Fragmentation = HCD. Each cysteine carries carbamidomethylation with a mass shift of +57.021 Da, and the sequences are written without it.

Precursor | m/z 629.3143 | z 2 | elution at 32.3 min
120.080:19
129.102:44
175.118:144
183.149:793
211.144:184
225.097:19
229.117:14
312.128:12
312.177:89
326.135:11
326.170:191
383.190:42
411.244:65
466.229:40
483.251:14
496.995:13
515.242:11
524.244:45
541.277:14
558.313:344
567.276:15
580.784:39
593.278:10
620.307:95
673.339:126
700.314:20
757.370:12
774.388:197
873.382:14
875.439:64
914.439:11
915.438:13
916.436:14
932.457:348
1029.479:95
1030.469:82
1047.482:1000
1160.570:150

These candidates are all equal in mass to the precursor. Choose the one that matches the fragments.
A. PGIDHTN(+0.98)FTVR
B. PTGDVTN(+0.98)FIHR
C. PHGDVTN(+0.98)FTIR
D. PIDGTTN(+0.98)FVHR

D

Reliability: 0.99
Peak labels:
175.12: y1 +R
312.18: y2 +H
411.24: y3 +V
558.31: y4 +F
673.34: y5 +N(+0.98)
774.39: y6 +T
875.44: y7 +T
932.46: y8 +G
1047.48: y9 +D
524.24: y9²⁺
1160.57: y10 +I
580.78: y10²⁺
211.14: b2 +PI
326.17: b3 +D
383.19: b4 +G
700.31: b7 +TTN(+0.98)
914.44: y8-H2O
1029.48: y9-H2O
515.24: y9-H2O²⁺
466.23: b5-H2O
567.28: b6-H2O
183.15: a2
620.31: parent-H2O²⁺
229.12: int. ID
120.08: imm F
915.44: y8-H2O+i
916.44: y8-H2O+2i